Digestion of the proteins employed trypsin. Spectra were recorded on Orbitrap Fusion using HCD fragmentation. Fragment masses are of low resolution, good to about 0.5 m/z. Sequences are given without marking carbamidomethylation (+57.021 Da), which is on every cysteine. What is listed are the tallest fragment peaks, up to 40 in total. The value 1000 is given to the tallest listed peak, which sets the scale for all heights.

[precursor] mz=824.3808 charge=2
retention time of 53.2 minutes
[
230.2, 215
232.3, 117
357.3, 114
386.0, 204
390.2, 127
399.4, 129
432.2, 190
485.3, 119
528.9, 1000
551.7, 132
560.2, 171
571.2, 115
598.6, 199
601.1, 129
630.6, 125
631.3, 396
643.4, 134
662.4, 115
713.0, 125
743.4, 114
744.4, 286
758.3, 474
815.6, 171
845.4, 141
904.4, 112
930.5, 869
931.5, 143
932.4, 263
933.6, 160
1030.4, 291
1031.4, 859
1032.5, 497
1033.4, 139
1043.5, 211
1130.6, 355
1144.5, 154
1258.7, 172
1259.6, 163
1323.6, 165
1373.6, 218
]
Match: NDCQSIWIAQAEGR
P(correct): 99%
PTMs: only the fixed ones | Elemental formula: C68H106N22O24S | Calculated mass: 1646.7471 Da | Explained intensity: 38% | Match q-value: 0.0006 | Neutral mass: 1646.747 Da | Order not fixed by the main ion series: N1-D2, A11-E12, G13-R14
Marked peaks:
mz,ion
230.2,b2
232.3,y2
390.2,b3
432.2,y4
560.2,y5
631.3,y6
744.4,y7
815.6,prec-18^2
904.4,b7
930.5,y8
931.5,y8 isotope
1043.5,y9
1130.6,y10
1258.7,y11
1259.6,y11 isotope